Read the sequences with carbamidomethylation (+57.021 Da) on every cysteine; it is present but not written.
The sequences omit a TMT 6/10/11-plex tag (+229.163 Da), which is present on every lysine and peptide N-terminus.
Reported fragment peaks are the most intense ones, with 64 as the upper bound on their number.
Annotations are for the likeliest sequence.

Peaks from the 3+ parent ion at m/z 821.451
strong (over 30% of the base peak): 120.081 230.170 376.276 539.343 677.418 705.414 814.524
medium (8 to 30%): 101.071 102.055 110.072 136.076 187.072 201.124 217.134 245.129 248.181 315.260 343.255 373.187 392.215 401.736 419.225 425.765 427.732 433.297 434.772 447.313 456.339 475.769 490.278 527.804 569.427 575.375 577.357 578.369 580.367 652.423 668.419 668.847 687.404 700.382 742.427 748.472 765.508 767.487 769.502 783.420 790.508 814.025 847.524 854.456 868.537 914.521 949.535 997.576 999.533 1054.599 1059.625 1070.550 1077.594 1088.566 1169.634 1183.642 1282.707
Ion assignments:
- y1, 376.28
- intact tag, 230.17
- b6-17, 854.46
- y2, 447.31
- y3, 575.38
- immonium E, 102.06
- b7, 999.53
- b9, 1169.63
- immonium Q, 101.07
- b5, 742.43
Candidates, best first: {"VGELNEQLGMLMETIQAK": 0.90}
PTMs: only the fixed ones
Intensity explained: 19%
Organism: Homo sapiens
Order not shown by the fragments: V1-N5, E6-Q7, L8-G9, M10-I15

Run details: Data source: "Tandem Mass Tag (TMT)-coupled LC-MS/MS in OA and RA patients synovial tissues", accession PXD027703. The sample was sourced from Homo sapiens. Conditions of this sample: run type: fraction series; material: synovial tissue; mixed groups: rheumatoid arthritis pools and osteoarthritis pools; extract: high pH reversed-phase peptide fraction. Proteolytic enzyme: trypsin. MS instrument: Q Exactive | fragmentation: HCD.